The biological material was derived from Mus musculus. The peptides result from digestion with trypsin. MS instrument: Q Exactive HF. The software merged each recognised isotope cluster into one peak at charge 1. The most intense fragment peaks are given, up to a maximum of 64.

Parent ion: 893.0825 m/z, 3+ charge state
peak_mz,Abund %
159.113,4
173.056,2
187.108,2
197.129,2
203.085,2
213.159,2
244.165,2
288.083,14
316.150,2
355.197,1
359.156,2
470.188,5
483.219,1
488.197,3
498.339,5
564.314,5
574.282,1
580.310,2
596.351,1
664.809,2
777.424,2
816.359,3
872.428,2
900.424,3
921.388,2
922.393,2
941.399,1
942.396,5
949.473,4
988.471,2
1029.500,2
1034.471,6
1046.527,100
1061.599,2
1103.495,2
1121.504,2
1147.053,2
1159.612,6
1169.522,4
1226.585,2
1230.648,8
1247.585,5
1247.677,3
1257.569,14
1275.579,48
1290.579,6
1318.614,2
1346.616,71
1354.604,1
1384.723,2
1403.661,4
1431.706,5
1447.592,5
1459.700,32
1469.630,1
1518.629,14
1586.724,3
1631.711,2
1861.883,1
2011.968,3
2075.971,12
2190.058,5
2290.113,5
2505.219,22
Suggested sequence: DGDVTITN(+0.98)DGATILSMM(+15.99)DVDHQIAK - 40% or DGDVTITN(+0.98)DGATILSM(+15.99)MDVDHQIAK - 30%
Observed mass: 2676.226 Da
Fragment ions (first sequence): 173.056 (b2); 288.083 (b3); 470.188 (b5-H2O); 488.197 (b5); 596.351 (y5); 988.471 (y18^2); 1226.585 (y11-CH4SO); 1257.569 (b13-NH3); 1290.579 (y11); 1403.661 (y12); 2190.058 (y20); 2505.219 (y23)